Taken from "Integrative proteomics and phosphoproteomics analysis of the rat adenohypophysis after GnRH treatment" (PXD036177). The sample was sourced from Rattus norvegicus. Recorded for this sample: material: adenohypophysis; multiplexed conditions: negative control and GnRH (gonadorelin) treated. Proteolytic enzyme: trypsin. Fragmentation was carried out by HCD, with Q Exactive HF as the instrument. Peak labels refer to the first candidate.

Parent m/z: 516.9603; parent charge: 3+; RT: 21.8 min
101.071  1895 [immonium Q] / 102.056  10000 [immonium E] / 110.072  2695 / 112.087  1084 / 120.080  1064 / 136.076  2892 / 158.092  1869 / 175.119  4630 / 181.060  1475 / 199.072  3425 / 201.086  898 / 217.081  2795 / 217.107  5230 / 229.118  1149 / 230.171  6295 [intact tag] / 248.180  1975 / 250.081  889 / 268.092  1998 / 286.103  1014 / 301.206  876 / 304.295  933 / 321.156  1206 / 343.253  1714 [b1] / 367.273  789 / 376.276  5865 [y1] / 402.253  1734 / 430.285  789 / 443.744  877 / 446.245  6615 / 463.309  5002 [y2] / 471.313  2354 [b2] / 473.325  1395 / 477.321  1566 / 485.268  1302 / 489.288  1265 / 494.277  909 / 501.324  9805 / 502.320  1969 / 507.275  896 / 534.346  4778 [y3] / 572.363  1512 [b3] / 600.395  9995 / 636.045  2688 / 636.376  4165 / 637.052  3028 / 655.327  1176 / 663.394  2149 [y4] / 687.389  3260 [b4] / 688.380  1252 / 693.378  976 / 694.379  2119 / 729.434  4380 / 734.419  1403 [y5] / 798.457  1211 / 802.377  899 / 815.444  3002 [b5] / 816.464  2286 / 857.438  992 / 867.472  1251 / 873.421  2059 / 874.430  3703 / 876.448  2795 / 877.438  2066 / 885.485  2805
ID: [+229.1629]-LQTDQAEASK[+229.1629]
Probability correct: 0.99
Modifications: a TMT 6/10/11-plex tag on the N-terminus and a TMT 6/10/11-plex tag on K10 | Formula: C60[13C]8H115N15[15N]2O23 | Calculated mass: 1547.8561 Da | Intensity explained: 29% | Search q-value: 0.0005 | Protein match: Calcium-dependent secretion activator 1 (Cadps, Q62717) | Position in protein: 429-438 | Organism: Rattus norvegicus | Measured neutral mass: 1547.859 Da